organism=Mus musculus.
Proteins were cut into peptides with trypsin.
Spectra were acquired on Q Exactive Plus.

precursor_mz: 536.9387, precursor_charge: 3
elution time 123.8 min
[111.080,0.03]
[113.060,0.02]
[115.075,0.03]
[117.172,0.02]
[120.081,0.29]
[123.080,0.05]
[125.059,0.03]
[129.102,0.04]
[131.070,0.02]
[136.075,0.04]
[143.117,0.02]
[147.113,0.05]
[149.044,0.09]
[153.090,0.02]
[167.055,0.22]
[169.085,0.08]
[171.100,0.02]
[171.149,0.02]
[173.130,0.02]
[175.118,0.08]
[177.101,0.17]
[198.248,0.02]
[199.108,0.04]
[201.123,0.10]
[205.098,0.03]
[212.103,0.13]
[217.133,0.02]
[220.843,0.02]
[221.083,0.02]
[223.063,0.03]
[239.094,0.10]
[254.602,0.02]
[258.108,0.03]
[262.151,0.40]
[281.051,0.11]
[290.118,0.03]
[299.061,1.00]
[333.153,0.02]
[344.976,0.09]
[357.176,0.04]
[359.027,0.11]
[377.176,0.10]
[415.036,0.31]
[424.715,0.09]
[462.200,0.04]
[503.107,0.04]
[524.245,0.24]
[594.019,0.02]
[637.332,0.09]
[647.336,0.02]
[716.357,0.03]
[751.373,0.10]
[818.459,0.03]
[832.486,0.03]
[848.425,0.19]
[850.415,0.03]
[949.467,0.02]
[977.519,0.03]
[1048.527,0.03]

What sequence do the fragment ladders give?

Precursor m/z 536.9387 at 3+ works out to 1607.794 Da neutral mass.

Reading the y ions from the C-terminus, with water plus a proton (19.018) as the start:
y1 175.118: +156.100 = R
y2 262.151: +87.033 = S
y3 377.176: +115.025 = possibly D
y4 524.245: +147.069 = F
y5 637.332: +113.087 = L/I
y6 751.373: +114.041 = N
y7 848.425: +97.052 = P
y8 949.467: +101.042 = T
y9 1048.527: +99.060 = V
Intact peptide (MH+) less the final y ion: 560.27 = residues not identified by this step

b series | from N-terminus | start H+ (1.007):
b2 205.098: +204.091 = perhaps F + G (order unknown)
b3 333.153: +128.055 = Q
b4 462.200: +129.047 = E

b 462.200 plus y 1048.527 differs from the neutral mass plus two protons by 99.08 = V

Reading, N- to C-terminus: [204.091]QEVVTPNLF[115.025]SR (unresolved stretches are given as masses). Any L could be I.

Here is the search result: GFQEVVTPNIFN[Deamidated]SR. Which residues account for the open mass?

204.091 = GF (calculated 204.090)
115.025 = N[Deamidated] (calculated 115.027)
Whole peptide: calculated 1607.794 Da, measured 1607.794.

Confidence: 0.99
Assigned peaks: 120.081 [immonium F], 175.118 [y1], 177.101 [a2], 205.098 [b2], 262.151 [y2], 333.153 [b3], 357.176 [internal QEV], 377.176 [y3], 424.715 [y7(2+)], 462.200 [b4], 524.245 [y4], 637.332 [y5], 751.373 [y6], 848.425 [y7], 949.467 [y8], 1048.527 [y9]